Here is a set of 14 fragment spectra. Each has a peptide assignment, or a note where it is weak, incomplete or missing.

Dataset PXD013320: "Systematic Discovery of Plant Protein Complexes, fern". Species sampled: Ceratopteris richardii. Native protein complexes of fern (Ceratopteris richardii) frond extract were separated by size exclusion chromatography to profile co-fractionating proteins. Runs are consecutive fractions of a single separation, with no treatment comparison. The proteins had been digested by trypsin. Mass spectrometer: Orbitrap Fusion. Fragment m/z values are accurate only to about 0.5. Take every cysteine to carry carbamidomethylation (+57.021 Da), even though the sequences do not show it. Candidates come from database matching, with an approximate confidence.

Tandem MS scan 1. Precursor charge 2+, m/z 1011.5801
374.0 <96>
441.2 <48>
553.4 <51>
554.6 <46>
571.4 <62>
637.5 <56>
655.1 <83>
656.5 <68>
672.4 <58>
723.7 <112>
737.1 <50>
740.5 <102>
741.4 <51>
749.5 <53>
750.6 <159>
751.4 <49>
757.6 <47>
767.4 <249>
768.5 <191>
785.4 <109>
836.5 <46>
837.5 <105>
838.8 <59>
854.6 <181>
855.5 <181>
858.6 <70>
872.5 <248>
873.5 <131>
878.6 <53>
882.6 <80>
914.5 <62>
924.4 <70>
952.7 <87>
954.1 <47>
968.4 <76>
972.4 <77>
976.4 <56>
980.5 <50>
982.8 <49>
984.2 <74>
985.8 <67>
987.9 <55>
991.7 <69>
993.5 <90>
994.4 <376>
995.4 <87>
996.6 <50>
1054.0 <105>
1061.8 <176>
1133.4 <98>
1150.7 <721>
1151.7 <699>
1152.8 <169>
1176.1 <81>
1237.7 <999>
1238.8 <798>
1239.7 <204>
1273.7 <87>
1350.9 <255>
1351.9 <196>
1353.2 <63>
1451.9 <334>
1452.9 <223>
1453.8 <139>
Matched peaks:
740.5	y6
1150.7	y10
1237.7	y11
1350.9	y12
1451.9	y13
571.4	b5
672.4	b6
785.4	b7
872.5	b8
836.5	y7-NH3
441.2	b4-NH3
553.4	b5-H2O
767.4	b7-H2O
854.6	b8-H2O
757.6	a7
741.4	y6 isotope
873.5	b8 isotope
1238.8	y11 isotope
1351.9	y12 isotope
1452.9	y13 isotope
Ranking:
#1 EITNLTLSPSIIFGYLLK, very likely, 90%

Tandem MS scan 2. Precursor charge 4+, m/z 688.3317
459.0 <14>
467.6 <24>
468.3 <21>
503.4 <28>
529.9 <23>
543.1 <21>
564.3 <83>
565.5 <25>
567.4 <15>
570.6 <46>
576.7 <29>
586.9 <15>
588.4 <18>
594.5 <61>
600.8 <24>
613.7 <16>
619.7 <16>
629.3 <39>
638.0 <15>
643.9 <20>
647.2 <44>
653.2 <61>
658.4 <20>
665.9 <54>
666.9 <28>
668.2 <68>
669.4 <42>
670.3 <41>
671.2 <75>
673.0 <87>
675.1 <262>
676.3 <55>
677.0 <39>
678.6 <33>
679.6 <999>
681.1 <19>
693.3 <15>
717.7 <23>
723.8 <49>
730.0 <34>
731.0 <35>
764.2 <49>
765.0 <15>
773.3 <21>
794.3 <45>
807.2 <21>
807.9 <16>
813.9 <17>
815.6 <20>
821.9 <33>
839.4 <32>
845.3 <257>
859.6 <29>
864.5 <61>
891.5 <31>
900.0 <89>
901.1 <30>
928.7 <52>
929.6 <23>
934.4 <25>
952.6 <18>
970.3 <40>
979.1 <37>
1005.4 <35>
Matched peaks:
564.3	y4
794.3	y6
900.0	b17^2
845.3	y23-H2O^3
565.5	y4 isotope
Ranking:
#1 AQNETGEIKGHYLNATAGTTEEM[Oxidation]LR, very likely, 90%

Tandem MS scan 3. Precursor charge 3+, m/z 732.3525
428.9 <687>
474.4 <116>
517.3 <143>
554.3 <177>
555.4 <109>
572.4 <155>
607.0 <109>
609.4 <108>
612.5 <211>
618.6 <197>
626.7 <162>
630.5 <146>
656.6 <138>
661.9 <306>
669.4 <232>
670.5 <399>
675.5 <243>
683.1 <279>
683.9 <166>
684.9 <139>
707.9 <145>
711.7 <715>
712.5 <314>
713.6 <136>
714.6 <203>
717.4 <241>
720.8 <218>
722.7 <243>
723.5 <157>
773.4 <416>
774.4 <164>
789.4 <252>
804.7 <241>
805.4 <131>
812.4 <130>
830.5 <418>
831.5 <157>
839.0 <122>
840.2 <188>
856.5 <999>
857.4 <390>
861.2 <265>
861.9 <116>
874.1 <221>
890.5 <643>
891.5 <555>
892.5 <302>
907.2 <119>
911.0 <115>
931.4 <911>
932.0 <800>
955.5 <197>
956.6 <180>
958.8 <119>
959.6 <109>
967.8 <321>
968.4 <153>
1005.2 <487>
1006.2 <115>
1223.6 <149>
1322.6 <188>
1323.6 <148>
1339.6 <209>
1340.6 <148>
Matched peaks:
517.3	y5
630.5	y6
856.5	y8
428.9	y8^2
955.5	y9
874.1	y15^2
931.4	y16^2
1005.2	y17^2
1339.6	b10
840.2	b13^2
670.5	b10^2 or y17^3
857.4	y8 isotope
1340.6	b10 isotope
Ranking:
#1 WFDTNYHYIVPELGPDTK, very likely, 90%

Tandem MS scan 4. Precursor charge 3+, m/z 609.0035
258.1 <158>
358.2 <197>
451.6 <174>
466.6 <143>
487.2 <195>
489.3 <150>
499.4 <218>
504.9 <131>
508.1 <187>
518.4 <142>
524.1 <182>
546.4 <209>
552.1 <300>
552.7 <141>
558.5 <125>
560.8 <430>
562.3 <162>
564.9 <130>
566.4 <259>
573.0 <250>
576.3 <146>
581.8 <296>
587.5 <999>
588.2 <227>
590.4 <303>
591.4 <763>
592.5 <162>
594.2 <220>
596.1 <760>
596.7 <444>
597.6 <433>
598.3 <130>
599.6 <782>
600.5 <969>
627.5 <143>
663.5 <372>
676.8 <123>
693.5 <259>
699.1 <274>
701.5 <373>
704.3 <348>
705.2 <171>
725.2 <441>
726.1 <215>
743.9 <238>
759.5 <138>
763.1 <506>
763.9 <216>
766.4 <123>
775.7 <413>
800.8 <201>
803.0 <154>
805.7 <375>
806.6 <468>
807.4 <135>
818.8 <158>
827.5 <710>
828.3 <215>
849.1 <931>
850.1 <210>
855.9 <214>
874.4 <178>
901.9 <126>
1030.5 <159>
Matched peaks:
518.4	y4
759.5	y6
451.6	y8^2
1030.5	y9
693.5	y12^2
743.9	y13^2
800.8	y14^2
849.1	y15^2
590.4	b11^2
775.7	b14^2
258.1	y2-H2O
Ranking:
#1 KPLTPEEEAAIKLEEK, near certain, 99%

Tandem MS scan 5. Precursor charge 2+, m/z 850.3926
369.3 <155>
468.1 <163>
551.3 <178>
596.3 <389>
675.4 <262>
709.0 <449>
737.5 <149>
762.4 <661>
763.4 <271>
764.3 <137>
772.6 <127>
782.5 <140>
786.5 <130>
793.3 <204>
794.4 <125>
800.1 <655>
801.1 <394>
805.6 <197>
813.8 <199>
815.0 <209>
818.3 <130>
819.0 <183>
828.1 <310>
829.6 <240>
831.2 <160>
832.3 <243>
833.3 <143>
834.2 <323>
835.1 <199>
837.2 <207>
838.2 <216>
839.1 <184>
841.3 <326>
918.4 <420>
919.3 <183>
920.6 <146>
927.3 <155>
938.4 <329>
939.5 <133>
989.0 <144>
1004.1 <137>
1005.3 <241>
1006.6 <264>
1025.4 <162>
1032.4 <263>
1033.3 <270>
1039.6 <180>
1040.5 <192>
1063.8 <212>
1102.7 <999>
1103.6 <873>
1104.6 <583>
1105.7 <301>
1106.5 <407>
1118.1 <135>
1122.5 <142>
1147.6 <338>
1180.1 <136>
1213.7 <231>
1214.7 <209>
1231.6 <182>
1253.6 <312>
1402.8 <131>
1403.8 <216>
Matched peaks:
675.4	y7
762.4	y8
918.4	y10
1106.5	y12
1253.6	y13
709.0	y14^2
782.5	b7
938.4	b9
1025.4	b10
841.3	precursor-H2O^2
763.4	y8 isotope
919.3	y10 isotope
939.5	b9 isotope
Ranking:
#1 GLLYM[Oxidation]GMGVSGGEEGAR, likely, 80%
#2 GLLYMGM[Oxidation]GVSGGEEGAR, long shot, 10%
The site of the modification is ambiguous.

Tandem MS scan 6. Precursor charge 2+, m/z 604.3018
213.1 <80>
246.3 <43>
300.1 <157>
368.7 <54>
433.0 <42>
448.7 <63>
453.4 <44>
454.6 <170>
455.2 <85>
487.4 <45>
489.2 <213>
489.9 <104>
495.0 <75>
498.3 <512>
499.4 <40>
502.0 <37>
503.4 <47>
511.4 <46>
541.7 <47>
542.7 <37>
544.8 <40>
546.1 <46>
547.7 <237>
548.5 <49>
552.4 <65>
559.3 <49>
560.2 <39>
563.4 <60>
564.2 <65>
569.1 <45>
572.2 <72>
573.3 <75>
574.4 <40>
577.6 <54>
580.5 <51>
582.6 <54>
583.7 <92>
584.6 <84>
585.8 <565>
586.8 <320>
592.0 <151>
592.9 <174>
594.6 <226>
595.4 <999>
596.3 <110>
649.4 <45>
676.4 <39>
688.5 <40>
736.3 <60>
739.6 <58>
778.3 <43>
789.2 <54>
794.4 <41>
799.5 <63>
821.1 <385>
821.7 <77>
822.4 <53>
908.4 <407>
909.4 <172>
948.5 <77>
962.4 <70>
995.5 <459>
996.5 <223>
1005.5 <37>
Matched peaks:
246.3	y2
908.4	y8
454.6	y8^2
995.5	y9
498.3	y9^2
213.1	b2
300.1	b3
962.4	b9
794.4	y7-NH3
489.2	y9-H2O^2
1005.5	a10
595.4	precursor-H2O^2
909.4	y8 isotope
996.5	y9 isotope
Ranking:
#1 VLSPYSAEDAR, very likely, 95%

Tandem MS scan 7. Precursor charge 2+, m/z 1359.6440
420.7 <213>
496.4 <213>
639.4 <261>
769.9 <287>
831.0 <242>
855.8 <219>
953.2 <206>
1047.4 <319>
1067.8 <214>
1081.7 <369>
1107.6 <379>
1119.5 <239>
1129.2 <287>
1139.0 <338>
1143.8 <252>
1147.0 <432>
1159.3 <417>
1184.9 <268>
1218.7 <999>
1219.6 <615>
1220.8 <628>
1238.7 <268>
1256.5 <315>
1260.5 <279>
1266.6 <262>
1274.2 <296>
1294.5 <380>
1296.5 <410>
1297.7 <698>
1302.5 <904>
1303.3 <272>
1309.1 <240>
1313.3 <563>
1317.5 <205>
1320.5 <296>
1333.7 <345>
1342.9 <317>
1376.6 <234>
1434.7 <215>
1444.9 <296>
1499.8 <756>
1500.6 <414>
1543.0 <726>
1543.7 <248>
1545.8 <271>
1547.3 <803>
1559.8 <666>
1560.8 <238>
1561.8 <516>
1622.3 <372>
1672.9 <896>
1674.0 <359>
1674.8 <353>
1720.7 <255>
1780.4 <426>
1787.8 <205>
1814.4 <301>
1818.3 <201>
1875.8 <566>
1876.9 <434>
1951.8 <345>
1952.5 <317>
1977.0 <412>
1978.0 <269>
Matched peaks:
1218.7	y12
1333.7	y13
1559.8	y15
1672.9	y16
1787.8	y17
1081.7	y20^2
1302.5	y24^2
1129.2	y21-H2O^2
1238.7	b11-H2O
1219.6	y12 isotope
1560.8	y15 isotope
1674.0	y16 isotope
Ranking:
#1 DNLTLWTSDLPEDGGEEQGKGESLK, very likely, 90%

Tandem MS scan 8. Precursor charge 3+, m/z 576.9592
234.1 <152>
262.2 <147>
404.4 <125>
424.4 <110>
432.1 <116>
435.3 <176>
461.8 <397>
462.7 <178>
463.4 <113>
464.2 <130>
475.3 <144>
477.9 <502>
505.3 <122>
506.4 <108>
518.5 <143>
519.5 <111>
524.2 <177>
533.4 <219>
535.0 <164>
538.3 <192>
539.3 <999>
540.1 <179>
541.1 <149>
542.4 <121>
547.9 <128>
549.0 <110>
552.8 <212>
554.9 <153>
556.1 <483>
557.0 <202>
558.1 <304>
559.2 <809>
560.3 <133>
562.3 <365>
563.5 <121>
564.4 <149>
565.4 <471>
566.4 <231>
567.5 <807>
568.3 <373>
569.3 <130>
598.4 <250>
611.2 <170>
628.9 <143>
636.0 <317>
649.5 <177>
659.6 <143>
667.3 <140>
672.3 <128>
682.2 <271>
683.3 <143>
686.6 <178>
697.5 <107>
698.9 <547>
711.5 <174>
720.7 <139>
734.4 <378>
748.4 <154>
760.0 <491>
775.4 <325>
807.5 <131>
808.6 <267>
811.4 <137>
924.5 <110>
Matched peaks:
234.1	y2
475.3	y5
562.3	y6
775.4	y9
461.8	y10^2
518.5	y11^2
649.5	y13^2
734.4	y15^2
262.2	b2
807.5	b7
477.9	b8^2
535.0	b10^2
748.4	b15^2
698.9	y14^2 or b14^2
Ranking:
#1 NFAVDFLM[Oxidation]GGVSAAVSK, near certain, 99%

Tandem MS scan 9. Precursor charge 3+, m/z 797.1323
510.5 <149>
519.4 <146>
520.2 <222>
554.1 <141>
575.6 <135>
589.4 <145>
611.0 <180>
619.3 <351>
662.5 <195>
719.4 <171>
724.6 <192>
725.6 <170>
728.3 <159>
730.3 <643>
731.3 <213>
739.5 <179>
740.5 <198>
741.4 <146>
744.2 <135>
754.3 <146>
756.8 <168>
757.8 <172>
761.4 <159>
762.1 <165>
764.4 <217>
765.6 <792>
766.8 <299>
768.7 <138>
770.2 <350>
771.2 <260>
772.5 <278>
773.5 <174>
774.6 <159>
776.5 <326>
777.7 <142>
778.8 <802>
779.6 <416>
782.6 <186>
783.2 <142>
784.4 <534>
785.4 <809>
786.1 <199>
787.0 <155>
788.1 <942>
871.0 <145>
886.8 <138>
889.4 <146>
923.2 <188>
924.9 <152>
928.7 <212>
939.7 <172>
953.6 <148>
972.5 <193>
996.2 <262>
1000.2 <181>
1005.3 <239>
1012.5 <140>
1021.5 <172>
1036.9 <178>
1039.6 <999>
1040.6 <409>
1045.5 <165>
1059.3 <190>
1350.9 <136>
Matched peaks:
728.3	y7
1039.6	y10
1059.3	y20^2
519.4	b10^2
619.3	b12^2
1350.9	b13
1045.5	b20^2
724.6	b14^2 or b7
1040.6	y10 isotope
Ranking:
#1 NGTLKPLAIELSLPTIQNGKPGK, near certain, 99%

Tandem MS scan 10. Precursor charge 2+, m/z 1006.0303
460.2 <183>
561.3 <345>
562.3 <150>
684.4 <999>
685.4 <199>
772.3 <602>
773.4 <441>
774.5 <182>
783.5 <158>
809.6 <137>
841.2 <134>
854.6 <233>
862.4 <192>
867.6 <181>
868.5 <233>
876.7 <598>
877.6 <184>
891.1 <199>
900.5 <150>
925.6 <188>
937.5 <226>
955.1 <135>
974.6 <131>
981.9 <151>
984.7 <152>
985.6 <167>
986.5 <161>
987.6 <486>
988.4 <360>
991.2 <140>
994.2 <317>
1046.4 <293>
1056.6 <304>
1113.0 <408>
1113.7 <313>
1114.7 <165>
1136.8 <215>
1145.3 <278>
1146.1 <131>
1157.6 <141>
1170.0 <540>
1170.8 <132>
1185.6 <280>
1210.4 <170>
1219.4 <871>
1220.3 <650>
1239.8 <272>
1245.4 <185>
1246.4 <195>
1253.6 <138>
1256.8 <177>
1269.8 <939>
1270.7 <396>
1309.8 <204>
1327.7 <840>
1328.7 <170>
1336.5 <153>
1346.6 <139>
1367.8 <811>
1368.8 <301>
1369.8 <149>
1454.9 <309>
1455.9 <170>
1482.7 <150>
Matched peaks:
684.4	y6
783.5	y7
854.6	y8
925.6	y9
1056.6	y10
1367.8	y13
1454.9	y14
1157.6	b12
1327.7	b14
937.5	b10-H2O
1309.8	b14-H2O
685.4	y6 isotope
1328.7	b14 isotope
1368.8	y13 isotope
1455.9	y14 isotope
Ranking:
#1 GDAAELSPTLMAAVPAILDR, very likely, 90%

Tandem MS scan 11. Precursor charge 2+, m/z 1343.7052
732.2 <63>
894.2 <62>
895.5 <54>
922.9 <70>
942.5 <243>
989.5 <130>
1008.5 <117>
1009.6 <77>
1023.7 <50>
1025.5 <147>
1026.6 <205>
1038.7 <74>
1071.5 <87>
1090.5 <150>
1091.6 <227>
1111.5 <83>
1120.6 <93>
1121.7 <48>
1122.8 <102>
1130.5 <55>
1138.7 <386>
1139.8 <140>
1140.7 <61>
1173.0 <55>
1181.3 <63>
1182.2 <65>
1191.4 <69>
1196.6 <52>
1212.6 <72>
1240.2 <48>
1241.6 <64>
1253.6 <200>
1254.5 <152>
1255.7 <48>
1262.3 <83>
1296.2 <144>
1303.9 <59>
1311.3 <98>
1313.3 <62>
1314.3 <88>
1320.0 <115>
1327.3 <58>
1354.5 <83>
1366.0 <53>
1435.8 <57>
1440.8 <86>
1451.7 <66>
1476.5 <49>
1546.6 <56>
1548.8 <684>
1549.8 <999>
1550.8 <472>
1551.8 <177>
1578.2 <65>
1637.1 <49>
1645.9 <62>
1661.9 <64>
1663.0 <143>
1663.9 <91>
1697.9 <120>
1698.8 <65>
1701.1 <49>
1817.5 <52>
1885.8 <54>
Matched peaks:
989.5	y9
1090.5	y10
1253.6	y11
1451.7	y13
1548.8	y14
1661.9	y15
1181.3	y21^2
1025.5	b9
1138.7	b10
1697.9	b15
1885.8	y17-H2O
895.5	b8-NH3
1008.5	b9-NH3
1120.6	b10-H2O
1009.6	b9-NH3 isotope
1139.8	b10 isotope
1254.5	y11 isotope
1698.8	b15 isotope
Ranking:
#1 VLIDNVEELLPVVYTPTVGEACQK, very likely, 90%

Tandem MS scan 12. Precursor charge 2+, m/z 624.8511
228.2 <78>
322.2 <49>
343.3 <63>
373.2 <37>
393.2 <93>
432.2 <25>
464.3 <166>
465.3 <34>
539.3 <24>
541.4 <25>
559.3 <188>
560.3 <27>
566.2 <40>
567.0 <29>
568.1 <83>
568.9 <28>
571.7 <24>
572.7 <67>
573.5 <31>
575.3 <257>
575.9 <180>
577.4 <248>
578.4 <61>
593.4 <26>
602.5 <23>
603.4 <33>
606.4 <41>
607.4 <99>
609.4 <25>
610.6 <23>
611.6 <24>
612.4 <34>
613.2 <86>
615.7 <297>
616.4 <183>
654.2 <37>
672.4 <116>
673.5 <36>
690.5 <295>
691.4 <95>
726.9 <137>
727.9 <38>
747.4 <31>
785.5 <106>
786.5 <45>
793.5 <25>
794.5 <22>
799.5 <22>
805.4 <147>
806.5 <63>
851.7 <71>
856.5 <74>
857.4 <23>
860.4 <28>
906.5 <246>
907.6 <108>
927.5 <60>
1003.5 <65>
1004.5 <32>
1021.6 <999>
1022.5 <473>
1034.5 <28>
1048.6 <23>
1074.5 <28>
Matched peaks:
322.2	y2
393.2	y3
464.3	y4
577.4	y5
690.5	y6
805.4	y7
906.5	y8
1021.6	y9
575.3	y10^2
228.2	b2
343.3	b3
559.3	b5
672.4	b6
785.5	b7
856.5	b8
927.5	b9
1074.5	b10
1003.5	y9-H2O
541.4	b5-H2O
615.7	precursor-H2O^2
465.3	y4 isotope
578.4	y5 isotope
691.4	y6 isotope
786.5	b7 isotope
806.5	y7 isotope
857.4	b8 isotope
907.6	y8 isotope
1022.5	y9 isotope
Ranking:
#1 VKDTDILAAFR, near certain, 99%

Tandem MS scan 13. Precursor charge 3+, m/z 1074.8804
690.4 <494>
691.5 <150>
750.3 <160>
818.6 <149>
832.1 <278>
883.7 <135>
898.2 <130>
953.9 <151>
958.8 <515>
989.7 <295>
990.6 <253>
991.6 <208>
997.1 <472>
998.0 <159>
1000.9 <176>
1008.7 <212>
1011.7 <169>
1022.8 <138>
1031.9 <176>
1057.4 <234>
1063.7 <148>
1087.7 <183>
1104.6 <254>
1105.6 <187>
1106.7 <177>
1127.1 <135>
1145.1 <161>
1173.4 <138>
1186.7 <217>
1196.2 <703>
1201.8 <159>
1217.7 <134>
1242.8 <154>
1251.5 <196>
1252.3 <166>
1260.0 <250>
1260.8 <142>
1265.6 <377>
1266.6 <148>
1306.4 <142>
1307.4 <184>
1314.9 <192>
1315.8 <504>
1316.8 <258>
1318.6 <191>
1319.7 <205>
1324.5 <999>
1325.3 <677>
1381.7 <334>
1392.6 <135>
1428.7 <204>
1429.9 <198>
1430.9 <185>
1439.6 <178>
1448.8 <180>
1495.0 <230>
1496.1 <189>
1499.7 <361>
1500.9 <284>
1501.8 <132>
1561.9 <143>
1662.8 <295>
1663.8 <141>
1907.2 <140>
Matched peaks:
690.4	y6
818.6	y7
989.7	y9
1104.6	y10
1217.7	y11
898.2	y16^2
1127.1	y20^2
1260.0	y22^2
1324.5	y23^2
958.8	y25^3
1495.0	y26^2
997.1	y26^3
1428.7	b12
1499.7	b13
1662.8	b14
832.1	b14^2
1315.8	b23^2
1087.7	y10-NH3
1186.7	b10 or y21-H2O^2
691.5	y6 isotope
1105.6	y10 isotope
1429.9	b12 isotope
1500.9	b13 isotope
1663.8	b14 isotope
Ranking:
#1 YADLIEQHTDELAYLETLDNGKPFVLSK, near certain, 99%

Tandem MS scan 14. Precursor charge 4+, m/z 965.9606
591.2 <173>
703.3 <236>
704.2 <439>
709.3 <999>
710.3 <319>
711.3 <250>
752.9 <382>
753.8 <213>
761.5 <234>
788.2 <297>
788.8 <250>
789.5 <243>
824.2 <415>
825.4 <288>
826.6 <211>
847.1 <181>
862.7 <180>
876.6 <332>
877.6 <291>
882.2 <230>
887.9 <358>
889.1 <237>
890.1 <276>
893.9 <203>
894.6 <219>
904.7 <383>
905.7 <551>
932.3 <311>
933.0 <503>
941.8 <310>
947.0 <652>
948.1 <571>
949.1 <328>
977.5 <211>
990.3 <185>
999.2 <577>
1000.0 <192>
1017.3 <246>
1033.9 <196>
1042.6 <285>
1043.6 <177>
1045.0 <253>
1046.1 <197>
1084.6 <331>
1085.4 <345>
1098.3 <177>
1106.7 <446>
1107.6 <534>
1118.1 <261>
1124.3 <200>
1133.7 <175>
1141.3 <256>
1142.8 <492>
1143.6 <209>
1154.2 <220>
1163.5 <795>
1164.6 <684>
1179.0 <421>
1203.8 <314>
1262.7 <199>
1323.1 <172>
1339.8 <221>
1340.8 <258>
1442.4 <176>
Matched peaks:
591.2	y5
704.2	y6
761.5	y7
977.5	y9
1163.5	y10
1262.7	y11
999.2	y18^2
1042.6	y19^2
1142.8	y21^2
933.0	b20^2
1340.8	b28-H2O^2
876.6	y8 or y15^2
1164.6	y10 isotope
Ranking:
#1 MTPQPGVPAEEAGAAVAAESSTGTWTTVWTDGLTSLDR, very likely, 90%